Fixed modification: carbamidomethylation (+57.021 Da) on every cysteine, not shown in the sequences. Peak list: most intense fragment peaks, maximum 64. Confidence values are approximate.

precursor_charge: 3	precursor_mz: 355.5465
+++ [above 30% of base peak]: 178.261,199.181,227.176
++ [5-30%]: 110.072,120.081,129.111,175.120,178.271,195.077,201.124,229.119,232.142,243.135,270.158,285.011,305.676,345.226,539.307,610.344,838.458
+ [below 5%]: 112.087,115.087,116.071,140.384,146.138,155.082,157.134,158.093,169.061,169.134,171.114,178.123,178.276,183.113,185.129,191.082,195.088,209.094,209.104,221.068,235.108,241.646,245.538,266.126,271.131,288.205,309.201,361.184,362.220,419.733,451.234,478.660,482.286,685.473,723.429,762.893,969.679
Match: ILDLAGHLGR
Certainty: 0.99
Modifications: none; Molecular formula: C47H81N15O13; Theoretical neutral mass: 1063.6138 Da; Explained intensity: 68%; Taxon: Rhizobium etli
Labelled peaks: 175.120 y1, 232.142 y2, 345.226 y3, 482.286 y4, 241.646 y4^2, 539.307 y5, 270.158 y5^2, 610.344 y6, 305.676 y6^2, 723.429 y7, 362.220 y7^2, 838.458 y8, 419.733 y8^2, 227.176 b2, 158.093 y1-17, 199.181 a2, 157.134 internal-LA-28, 171.114 internal-LG, 185.129 internal-LA, 195.088 internal-GH, 201.124 internal-LD-28, 229.119 internal-LD, 266.126 internal-AGH, 110.072 imm(H), 112.087 imm(R-17)

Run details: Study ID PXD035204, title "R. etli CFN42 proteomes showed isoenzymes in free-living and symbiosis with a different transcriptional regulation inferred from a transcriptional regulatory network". The analysed material came from Rhizobium etli CFN 42. Peptides were produced with trypsin as the protease. Instrument: LTQ (fragmentation by HCD).